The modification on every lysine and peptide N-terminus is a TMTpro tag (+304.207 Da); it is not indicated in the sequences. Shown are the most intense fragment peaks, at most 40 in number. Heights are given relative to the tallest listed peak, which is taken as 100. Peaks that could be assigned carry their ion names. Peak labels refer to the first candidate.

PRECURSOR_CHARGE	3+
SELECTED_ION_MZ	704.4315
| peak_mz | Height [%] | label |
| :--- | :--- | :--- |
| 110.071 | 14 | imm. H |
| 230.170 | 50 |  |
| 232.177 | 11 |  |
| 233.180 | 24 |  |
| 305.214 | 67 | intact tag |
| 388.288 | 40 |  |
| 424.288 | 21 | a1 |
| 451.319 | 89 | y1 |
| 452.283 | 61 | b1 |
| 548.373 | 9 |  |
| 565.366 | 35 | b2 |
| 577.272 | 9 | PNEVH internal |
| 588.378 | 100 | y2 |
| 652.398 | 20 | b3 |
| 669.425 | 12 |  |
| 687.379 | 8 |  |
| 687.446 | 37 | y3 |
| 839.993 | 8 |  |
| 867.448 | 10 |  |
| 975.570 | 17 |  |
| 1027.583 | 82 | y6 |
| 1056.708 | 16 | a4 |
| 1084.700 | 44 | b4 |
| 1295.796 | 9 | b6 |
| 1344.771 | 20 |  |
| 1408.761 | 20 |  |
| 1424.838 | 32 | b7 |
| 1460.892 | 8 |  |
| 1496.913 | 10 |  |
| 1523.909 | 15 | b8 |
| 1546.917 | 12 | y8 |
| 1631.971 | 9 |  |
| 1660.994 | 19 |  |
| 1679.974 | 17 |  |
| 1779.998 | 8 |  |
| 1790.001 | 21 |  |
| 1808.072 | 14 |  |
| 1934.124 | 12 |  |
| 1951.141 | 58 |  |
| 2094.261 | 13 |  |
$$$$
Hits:
  FISKPNEVHK 99%
Monoisotopic mass: 2110.2720 Da
Intensity explained: 61%
Bond coverage: 8 of 9
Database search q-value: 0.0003
Organism: Mus musculus

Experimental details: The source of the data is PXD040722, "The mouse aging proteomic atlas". Organism: Mus musculus. Tissue pulverised in liquid nitrogen; whole-tissue lysate in Laemmli buffer or low-soluble fraction after SDS/water washes; S-Trap trypsin digestion, TMT16plex labelling, high-pH RP fractionation; nano-LC C18 on Orbitrap Fusion Lumos, positive DDA. Recorded for this sample: strain: C57BL/6J; genotype: wild type; mixed in run: ages 6, 15, 24 and 30 months. Digested with trypsin. The instrument used was Orbitrap Fusion Lumos.